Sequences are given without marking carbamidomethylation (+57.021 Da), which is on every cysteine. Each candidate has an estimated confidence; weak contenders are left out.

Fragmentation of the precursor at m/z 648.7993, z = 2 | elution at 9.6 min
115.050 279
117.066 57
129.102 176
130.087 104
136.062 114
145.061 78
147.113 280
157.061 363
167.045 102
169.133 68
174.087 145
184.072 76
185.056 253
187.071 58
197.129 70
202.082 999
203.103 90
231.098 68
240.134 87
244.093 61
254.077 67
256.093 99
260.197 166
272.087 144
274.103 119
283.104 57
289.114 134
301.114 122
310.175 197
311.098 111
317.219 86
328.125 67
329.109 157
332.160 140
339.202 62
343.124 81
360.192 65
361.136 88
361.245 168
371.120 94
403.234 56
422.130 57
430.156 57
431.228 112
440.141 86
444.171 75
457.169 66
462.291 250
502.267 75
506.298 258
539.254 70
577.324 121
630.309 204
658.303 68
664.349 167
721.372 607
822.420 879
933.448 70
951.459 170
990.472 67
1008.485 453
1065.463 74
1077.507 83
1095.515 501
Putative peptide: SNSGETGSDTTLK
Estimated probability: 0.99
Mods: none | Elemental formula: C50H85N15O25 | Mass error: -0.0 ppm | Bond coverage: 11 of 12 | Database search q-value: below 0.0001 | Residues whose order the peaks leave open: S1-N2
Marked peaks:
147.113,y1
260.197,y2
361.245,y3
462.291,y4
577.324,y5
664.349,y6
721.372,y7
822.420,y8
951.459,y9
1008.485,y10
1095.515,y11
202.082,b2
289.114,b3
129.102,y1-H2O
130.087,y1-NH3
933.448,y9-H2O
990.472,y10-H2O
1077.507,y11-H2O
539.254,y11-H2O(2+)
184.072,b2-H2O
185.056,b2-NH3
272.087,b3-NH3
328.125,b4-H2O
329.109,b4-NH3
457.169,b5-H2O
174.087,a2
117.066,int(SG-CO)
145.061,int(SG)
187.071,int(GE)
203.103,int(TT)
231.098,int(ET)
256.093,int(SGE-H2O)
274.103,int(SGE)
361.136,int(TGSD)

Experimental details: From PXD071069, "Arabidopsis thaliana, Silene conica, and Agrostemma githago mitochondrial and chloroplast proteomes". Experimental condition: organism: Arabidopsis thaliana; strain: Col-0; material: purified chloroplasts from rosette leaves; time: about 9 weeks after sowing; medium: potting mix, short day (10 h light); extract: PreOmics iST lysis, S-trap tryptic digest. The enzyme used for digestion was trypsin. Instrument = Q Exactive HF; fragmentation = HCD.